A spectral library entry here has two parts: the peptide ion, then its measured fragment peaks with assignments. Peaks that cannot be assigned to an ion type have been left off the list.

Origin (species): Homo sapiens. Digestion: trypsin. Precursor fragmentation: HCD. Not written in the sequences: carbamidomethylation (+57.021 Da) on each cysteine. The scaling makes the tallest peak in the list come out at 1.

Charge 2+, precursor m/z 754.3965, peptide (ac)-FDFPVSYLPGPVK
mz = 120.081, height = 0.86, assignment = Imm-F
mz = 129.102, height = 0.09, assignment = y1-H2O
mz = 136.076, height = 0.09, assignment = Imm-Y
mz = 147.113, height = 0.04, assignment = y1
mz = 162.092, height = 0.29, assignment = a1
mz = 169.134, height = 0.28, assignment = internal-PV-CO
mz = 197.129, height = 0.16, assignment = internal-PV
mz = 245.130, height = 0.03, assignment = internal-FP
mz = 251.100, height = 0.02, assignment = internal-SY
mz = 252.135, height = 0.02, assignment = internal-PGP
mz = 266.148, height = 0.02, assignment = internal-PVS-H2O
mz = 277.118, height = 0.26, assignment = a2
mz = 284.161, height = 0.08, assignment = internal-PVS
mz = 287.102, height = 0.03, assignment = b2-H2O
mz = 305.113, height = 0.63, assignment = b2
mz = 343.233, height = 0.13, assignment = y3
mz = 351.205, height = 0.21, assignment = internal-PGPV
mz = 400.255, height = 0.08, assignment = y4
mz = 447.227, height = 0.04, assignment = internal-PVSY
mz = 452.188, height = 0.06, assignment = b3
mz = 497.309, height = 1.00, assignment = y5
mz = 560.308, height = 0.03, assignment = internal-PVSYL
mz = 610.391, height = 0.11, assignment = y6
mz = 773.455, height = 0.03, assignment = y7
mz = 860.488, height = 0.24, assignment = y8
mz = 959.552, height = 0.11, assignment = y9
mz = 1056.621, height = 0.20, assignment = y10
Confidence in the match: 99%

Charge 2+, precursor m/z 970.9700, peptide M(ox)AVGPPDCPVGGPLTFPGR
mz = 120.081, height = 0.15, assignment = Imm-F
mz = 155.082, height = 0.12, assignment = b2-CH4SO
mz = 175.119, height = 0.29, assignment = y1
mz = 219.080, height = 0.52, assignment = b2
mz = 254.151, height = 0.17, assignment = b3-CH4SO
mz = 318.149, height = 0.66, assignment = b3
mz = 329.193, height = 1.00, assignment = y3
mz = 476.262, height = 0.53, assignment = y4
mz = 783.892, height = 0.49, assignment = y15^2
mz = 901.493, height = 0.76, assignment = y9
mz = 1097.622, height = 0.91, assignment = y11
mz = 1257.641, height = 0.49, assignment = y12
mz = 1469.716, height = 0.55, assignment = y14
mz = 1623.801, height = 0.57, assignment = y16
Confidence in the match: 99%

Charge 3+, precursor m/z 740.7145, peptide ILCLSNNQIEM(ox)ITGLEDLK
mz = 101.071, height = 0.13, assignment = Imm-Q
mz = 102.055, height = 0.13, assignment = Imm-E
mz = 129.102, height = 0.38, assignment = y1-H2O
mz = 130.086, height = 0.27, assignment = y1-NH3
mz = 133.043, height = 0.52, assignment = Imm-C(cam)
mz = 147.113, height = 0.34, assignment = y1
mz = 199.181, height = 0.80, assignment = a2
mz = 227.176, height = 0.45, assignment = b2
mz = 260.198, height = 0.46, assignment = y2
mz = 358.159, height = 0.13, assignment = internal-LED
mz = 361.152, height = 0.11, assignment = internal-CLS
mz = 375.225, height = 0.25, assignment = y3
mz = 387.206, height = 0.62, assignment = b3
mz = 415.184, height = 0.14, assignment = internal-GLED
mz = 500.286, height = 0.13, assignment = b4
mz = 504.270, height = 0.25, assignment = y4
mz = 617.350, height = 0.16, assignment = y5
mz = 674.372, height = 0.62, assignment = y6
mz = 775.419, height = 1.00, assignment = y7
mz = 888.499, height = 0.27, assignment = y8
mz = 943.466, height = 0.12, assignment = b8
mz = 971.543, height = 0.18, assignment = y9-CH4SO
mz = 1035.531, height = 0.14, assignment = y9
mz = 1164.576, height = 0.16, assignment = y10
Confidence in the match: 99%

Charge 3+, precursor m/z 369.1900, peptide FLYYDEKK
mz = 120.081, height = 1.00, assignment = Imm-F
mz = 129.103, height = 0.23, assignment = y1-H2O
mz = 130.087, height = 0.06, assignment = y1-NH3
mz = 136.076, height = 0.71, assignment = Imm-Y
mz = 147.113, height = 0.08, assignment = y1
mz = 193.625, height = 0.01, assignment = y3-H2O^2
mz = 233.165, height = 0.21, assignment = a2
mz = 240.135, height = 0.07, assignment = internal-EK-H2O
mz = 245.077, height = 0.01, assignment = internal-DE
mz = 249.161, height = 0.14, assignment = internal-LY-CO
mz = 257.198, height = 0.02, assignment = y2-H2O
mz = 258.146, height = 0.04, assignment = internal-EK
mz = 258.182, height = 0.01, assignment = y2-NH3
mz = 261.160, height = 0.04, assignment = b2
mz = 275.208, height = 0.09, assignment = y2
mz = 277.156, height = 0.03, assignment = internal-LY
mz = 279.098, height = 0.03, assignment = internal-YD
mz = 299.139, height = 0.13, assignment = internal-YY-CO
mz = 327.135, height = 0.02, assignment = internal-YY
mz = 373.175, height = 0.01, assignment = internal-DEK
mz = 386.241, height = 0.04, assignment = y3-H2O
mz = 404.250, height = 0.06, assignment = y3
mz = 408.141, height = 0.02, assignment = internal-YDE
mz = 442.162, height = 0.02, assignment = internal-YYD
mz = 501.271, height = 0.01, assignment = y4-H2O
mz = 519.279, height = 0.13, assignment = y4
mz = 664.333, height = 0.02, assignment = y5-H2O
mz = 682.342, height = 0.21, assignment = y5
mz = 845.406, height = 0.06, assignment = y6
Confidence in the match: 99%

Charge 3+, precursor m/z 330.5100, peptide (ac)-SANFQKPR
mz = 120.080, height = 0.52, assignment = Imm-F
mz = 158.092, height = 0.08, assignment = y1-NH3
mz = 173.092, height = 0.30, assignment = a2
mz = 175.118, height = 0.55, assignment = y1
mz = 183.076, height = 0.17, assignment = b2-H2O
mz = 186.087, height = 0.19, assignment = internal-AN
mz = 201.086, height = 0.16, assignment = b2
mz = 234.123, height = 0.31, assignment = internal-NF-CO
mz = 255.144, height = 0.14, assignment = y2-NH3
mz = 256.152, height = 0.07, assignment = y4-NH3^2
mz = 262.118, height = 0.10, assignment = internal-NF
mz = 272.171, height = 1.00, assignment = y2
mz = 276.134, height = 0.06, assignment = internal-FQ
mz = 297.118, height = 0.08, assignment = b3-H2O
mz = 315.129, height = 0.18, assignment = b3
mz = 333.155, height = 0.06, assignment = internal-ANF
mz = 338.199, height = 0.16, assignment = y5^2
mz = 386.707, height = 0.14, assignment = y6-NH3^2
mz = 395.220, height = 0.17, assignment = y6^2
mz = 400.265, height = 0.47, assignment = y3
mz = 422.225, height = 0.07, assignment = y7-NH3^2
mz = 430.739, height = 0.08, assignment = y7^2
mz = 510.313, height = 0.07, assignment = y4-H2O
mz = 511.296, height = 0.19, assignment = y4-NH3
mz = 528.323, height = 0.53, assignment = y4
mz = 675.392, height = 0.26, assignment = y5
Confidence in the match: 99%

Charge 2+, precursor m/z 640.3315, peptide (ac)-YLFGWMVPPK
mz = 130.086, height = 0.03, assignment = y1-NH3
mz = 136.076, height = 0.41, assignment = Imm-Y
mz = 147.113, height = 0.07, assignment = y1
mz = 159.092, height = 0.11, assignment = Imm-W
mz = 169.134, height = 0.01, assignment = internal-VP-CO
mz = 178.086, height = 0.72, assignment = a1
mz = 195.113, height = 0.03, assignment = internal-PP
mz = 197.129, height = 0.02, assignment = internal-VP
mz = 205.097, height = 0.02, assignment = internal-FG
mz = 216.113, height = 0.02, assignment = internal-GW-CO
mz = 226.155, height = 0.05, assignment = y2-H2O
mz = 233.165, height = 0.01, assignment = internal-LF-CO
mz = 244.108, height = 0.09, assignment = internal-GW
mz = 244.166, height = 0.39, assignment = y2
mz = 261.160, height = 0.01, assignment = internal-LF
mz = 291.170, height = 0.43, assignment = a2
mz = 301.154, height = 0.04, assignment = b2-H2O
mz = 318.127, height = 0.02, assignment = internal-WM
mz = 319.165, height = 0.13, assignment = b2
mz = 323.208, height = 0.04, assignment = y3-H2O
mz = 341.218, height = 1.00, assignment = y3
mz = 375.148, height = 0.06, assignment = internal-GWM
mz = 391.176, height = 0.16, assignment = internal-FGW
mz = 440.287, height = 0.03, assignment = y4
mz = 466.234, height = 0.02, assignment = b3
mz = 474.217, height = 0.01, assignment = internal-GWMV
mz = 522.217, height = 0.05, assignment = internal-FGWM
mz = 523.255, height = 0.07, assignment = b4
mz = 681.339, height = 0.02, assignment = a5
mz = 709.333, height = 0.02, assignment = b5
mz = 814.429, height = 0.03, assignment = y7
mz = 840.376, height = 0.01, assignment = b6
mz = 961.497, height = 0.02, assignment = y8
Confidence in the match: 99%